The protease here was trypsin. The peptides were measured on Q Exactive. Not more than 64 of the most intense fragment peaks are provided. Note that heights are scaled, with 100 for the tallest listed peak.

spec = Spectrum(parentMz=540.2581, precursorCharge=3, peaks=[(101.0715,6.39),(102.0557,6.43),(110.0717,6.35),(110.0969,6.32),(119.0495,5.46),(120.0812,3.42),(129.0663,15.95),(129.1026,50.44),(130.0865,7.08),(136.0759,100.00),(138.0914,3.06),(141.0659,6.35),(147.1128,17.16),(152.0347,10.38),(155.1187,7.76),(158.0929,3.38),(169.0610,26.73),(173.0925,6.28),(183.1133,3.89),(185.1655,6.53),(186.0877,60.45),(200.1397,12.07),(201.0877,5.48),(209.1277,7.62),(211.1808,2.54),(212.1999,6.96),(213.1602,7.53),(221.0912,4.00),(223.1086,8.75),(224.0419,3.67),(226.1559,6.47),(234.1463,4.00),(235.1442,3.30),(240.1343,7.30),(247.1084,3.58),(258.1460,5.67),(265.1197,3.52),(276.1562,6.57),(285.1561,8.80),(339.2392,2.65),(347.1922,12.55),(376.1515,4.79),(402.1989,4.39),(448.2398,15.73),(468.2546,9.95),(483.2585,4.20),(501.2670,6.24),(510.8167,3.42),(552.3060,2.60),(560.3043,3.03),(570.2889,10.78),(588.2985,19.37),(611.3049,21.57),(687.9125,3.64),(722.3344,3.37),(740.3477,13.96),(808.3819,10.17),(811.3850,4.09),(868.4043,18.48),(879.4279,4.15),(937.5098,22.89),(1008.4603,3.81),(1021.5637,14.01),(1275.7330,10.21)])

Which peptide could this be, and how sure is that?
KGESVSYGAEYTAEK
Posterior probability: 99%
Also possible: none in contention

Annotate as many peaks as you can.
int GA-CO 101.0715
immonium E 102.0557
int GA 129.0663
y1-H2O 129.1026
y1-NH3 130.0865
immonium Y 136.0759
y1 147.1128
int TA 173.0925
int AE 201.0877
int YG 221.0912
int YT-H2O 247.1084
y2-H2O 258.1460
int YT 265.1197
y2 276.1562
y3 347.1922
b4 402.1989
y4 448.2398
b5-H2O 483.2585
b5 501.2670
a6 560.3043
b6-H2O 570.2889
b6 588.2985
y5 611.3049
y6-H2O 722.3344
y6 740.3477
b8 808.3819
y7 811.3850
y8 868.4043
b9 879.4279
b10 1008.4603

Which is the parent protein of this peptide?
Alanine racemase 1 (alr1, P10725), residues 260 to 274.